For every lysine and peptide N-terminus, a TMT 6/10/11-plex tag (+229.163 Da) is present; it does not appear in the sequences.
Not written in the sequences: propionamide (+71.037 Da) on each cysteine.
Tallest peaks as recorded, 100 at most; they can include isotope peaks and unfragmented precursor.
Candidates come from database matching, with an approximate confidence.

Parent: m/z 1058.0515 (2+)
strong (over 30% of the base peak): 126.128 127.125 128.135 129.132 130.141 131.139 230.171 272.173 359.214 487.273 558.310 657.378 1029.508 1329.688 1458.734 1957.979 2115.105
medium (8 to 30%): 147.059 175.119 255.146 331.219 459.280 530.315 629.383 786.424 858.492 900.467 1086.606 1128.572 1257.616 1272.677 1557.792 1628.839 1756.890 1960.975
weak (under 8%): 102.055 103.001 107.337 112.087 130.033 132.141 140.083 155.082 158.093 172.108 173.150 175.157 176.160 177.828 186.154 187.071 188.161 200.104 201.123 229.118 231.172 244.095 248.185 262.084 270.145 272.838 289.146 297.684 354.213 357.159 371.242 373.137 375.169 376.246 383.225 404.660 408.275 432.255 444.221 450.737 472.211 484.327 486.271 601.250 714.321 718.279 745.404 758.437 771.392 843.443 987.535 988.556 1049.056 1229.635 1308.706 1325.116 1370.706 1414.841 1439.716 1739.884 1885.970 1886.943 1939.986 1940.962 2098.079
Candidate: EQAVEGGEVELSCLVPR (0.99)
Modifications: only the fixed ones
Elemental formula: C87[13C]4H152N23[15N]O31S
Error: +0.2 ppm
Intensity explained: 86%
Backbone bonds with an ion: 15 of 16
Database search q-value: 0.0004
Peak labels: 131.14 -> tag reporter; 2115.11 -> p; 130.14 -> tag reporter; 129.13 -> tag reporter; 127.13 -> tag reporter; 128.14 -> tag reporter; 230.17 -> cleaved tag; 558.31 -> b3; 487.27 -> b2; 359.21 -> b1; 1329.69 -> y12; 1458.73 -> y13; 126.13 -> tag reporter; 1029.51 -> b8; 657.38 -> b4; 272.17 -> y2; 331.22 -> a1; 1557.79 -> y14; 255.15 -> y2-NH3; 786.42 -> b5; 1257.62 -> b10; 1628.84 -> y15; 530.32 -> a3; 858.49 -> y7; 1128.57 -> b9; 175.12 -> y1; 1086.61 -> y9; 1756.89 -> y16; 459.28 -> a2; 629.38 -> a4; 1272.68 -> y11; 900.47 -> b7; 1439.72 -> b12-H2O; 987.54 -> y8; 371.24 -> y3; 745.40 -> y6; 843.44 -> b6; 102.06 -> Imm-E; 229.12 -> int(VE); 1049.06 -> p-H2O 2+; 1370.71 -> b11; 484.33 -> y4; 244.10 -> int(EGG); 354.21 -> y3-NH3; 1739.88 -> y16-NH3; 112.09 -> Imm-R-NH3; 231.17 -> cleaved tag isotope; 158.09 -> y1-NH3; 373.14 -> int(EGGE); 200.10 -> int(QA); 187.07 -> int(EG); 375.17 -> int(LSC); 132.14 -> tag reporter isotope; 201.12 -> int(LS); 357.16 -> int(LSC-H2O); 172.11 -> int(QA-CO)

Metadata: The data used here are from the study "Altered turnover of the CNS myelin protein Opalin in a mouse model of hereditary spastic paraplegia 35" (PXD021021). The sample comes from Mus musculus. Conditions of this sample: material: brain myelin; mixed conditions: wild type and FA2H knockout at 6, 13 and 17 months. For digestion, trypsin was used. The instrument in this experiment was LTQ Orbitrap Velos. Fragment peaks have been charge-reduced to 1+ wherever their charge could be determined.